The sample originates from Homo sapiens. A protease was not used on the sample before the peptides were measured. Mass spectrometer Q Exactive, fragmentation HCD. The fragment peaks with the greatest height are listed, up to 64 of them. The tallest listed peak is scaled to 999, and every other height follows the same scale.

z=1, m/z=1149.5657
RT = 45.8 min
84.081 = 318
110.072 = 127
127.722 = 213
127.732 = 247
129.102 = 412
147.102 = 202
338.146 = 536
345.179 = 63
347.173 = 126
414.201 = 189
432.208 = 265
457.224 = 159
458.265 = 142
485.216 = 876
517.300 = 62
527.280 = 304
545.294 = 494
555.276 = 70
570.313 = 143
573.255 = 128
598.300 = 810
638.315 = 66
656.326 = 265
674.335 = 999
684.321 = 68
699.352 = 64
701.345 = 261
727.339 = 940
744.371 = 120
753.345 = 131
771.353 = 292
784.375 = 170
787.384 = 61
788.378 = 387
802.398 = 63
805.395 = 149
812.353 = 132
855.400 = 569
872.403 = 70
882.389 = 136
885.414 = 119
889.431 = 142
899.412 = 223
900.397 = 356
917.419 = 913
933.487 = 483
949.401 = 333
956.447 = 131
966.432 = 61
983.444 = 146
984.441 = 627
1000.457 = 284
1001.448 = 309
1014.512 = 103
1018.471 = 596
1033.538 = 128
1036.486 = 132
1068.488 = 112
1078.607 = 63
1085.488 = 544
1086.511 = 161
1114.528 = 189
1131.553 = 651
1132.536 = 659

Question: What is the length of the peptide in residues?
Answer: It has 10 residues.

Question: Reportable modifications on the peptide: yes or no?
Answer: No modification to report.

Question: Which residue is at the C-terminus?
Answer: L/I = leucine or isoleucine.

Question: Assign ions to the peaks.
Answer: immonium K-NH3 (84.081); b(3) (345.179); b(4) (432.208); a(5) (517.300); b(5)-H2O (527.280); b(5) (545.294); b(6)-H2O (656.326); b(6) (674.335); b(7)-NH3 (771.353); y(7)-H2O (787.384); b(7) (788.378); y(7) (805.395); b(8)-H2O (899.412); b(8)-NH3 (900.397); b(8) (917.419); y(8) (933.487); b(9)-H2O (1000.457); b(9)-NH3 (1001.448); b(9) (1018.471); precursor-H2O (1131.553); precursor-NH3 (1132.536)

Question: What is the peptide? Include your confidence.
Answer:
- SEKSLENETL 0.99

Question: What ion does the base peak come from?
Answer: The identity of the m/z 674.335 peak is b(6): the first 6 residues (SEKSLE), charge 1+.

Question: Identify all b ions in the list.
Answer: b3, b4, b5, b6, b7, b8 and b9.

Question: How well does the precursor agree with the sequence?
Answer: The theoretical value, m/z 1149.5634, yields a relative error of +2.0 ppm.